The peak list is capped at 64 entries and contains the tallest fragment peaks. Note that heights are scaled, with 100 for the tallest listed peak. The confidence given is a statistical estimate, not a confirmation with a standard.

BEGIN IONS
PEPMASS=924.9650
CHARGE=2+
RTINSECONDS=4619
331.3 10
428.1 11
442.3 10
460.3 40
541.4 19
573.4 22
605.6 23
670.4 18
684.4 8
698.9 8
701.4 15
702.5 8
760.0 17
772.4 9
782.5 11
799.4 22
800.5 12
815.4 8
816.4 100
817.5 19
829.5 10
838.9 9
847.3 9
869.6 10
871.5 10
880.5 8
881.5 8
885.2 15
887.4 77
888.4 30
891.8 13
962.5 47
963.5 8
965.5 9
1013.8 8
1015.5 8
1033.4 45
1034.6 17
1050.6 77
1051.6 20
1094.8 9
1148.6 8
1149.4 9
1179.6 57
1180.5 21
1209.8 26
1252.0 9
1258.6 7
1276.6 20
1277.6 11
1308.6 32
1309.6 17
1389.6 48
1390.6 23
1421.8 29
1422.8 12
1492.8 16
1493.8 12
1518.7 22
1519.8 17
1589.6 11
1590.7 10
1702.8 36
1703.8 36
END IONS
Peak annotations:
- y3, 331.3
- y4, 460.3
- y5, 573.4
- y6, 701.4
- y7, 816.4
- y8, 887.4
- y9, 1050.6
- y10, 1179.6
- y11, 1308.6
- y12, 1421.8
- y13, 1492.8
- y14++, 782.5
- b5, 428.1
- b6, 541.4
- b7, 670.4
- b8, 799.4
- b9, 962.5
- b10, 1033.4
- b11, 1148.6
- b12, 1276.6
- b13, 1389.6
- b14, 1518.7
- b15, 1589.6
- b16, 1702.8
- y4-H2O, 442.3
- y6-NH3, 684.4
- b10-H2O, 1015.5
- b12-H2O, 1258.6
- y6 iso1, 702.5
- b8 iso1, 800.5
- y7 iso1, 817.5
- y8 iso1, 888.4
- b9 iso1, 963.5
- b10 iso1, 1034.6
- y9 iso1, 1051.6
- y10 iso1, 1180.5
- b12 iso1, 1277.6
- y11 iso1, 1309.6
- b13 iso1, 1390.6
- y12 iso1, 1422.8
- y13 iso1, 1493.8
- b14 iso1, 1519.8
- b15 iso1, 1590.7
- b16 iso1, 1703.8
Proposed peptide: DAVAALEEYADQIEALK [99%]
Modified residues: none; Theoretical neutral mass: 1847.9153 Da; Backbone bonds with an ion: 14 of 16; Protein: Kinesin-like protein (TCDM_00513, V5BWY3); Protein positions: 356-372; Measured neutral mass: 1847.915 Da

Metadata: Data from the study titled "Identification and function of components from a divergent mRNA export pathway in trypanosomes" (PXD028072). The biological material was derived from Trypanosoma cruzi Dm28c. Sample conditions: strain: Dm28c; genotype: wild type. Proteins were subjected to digestion with trypsin. Spectra were acquired on LTQ Orbitrap XL ETD. Low-resolution MS/MS; allow 0.5 m/z on fragment masses.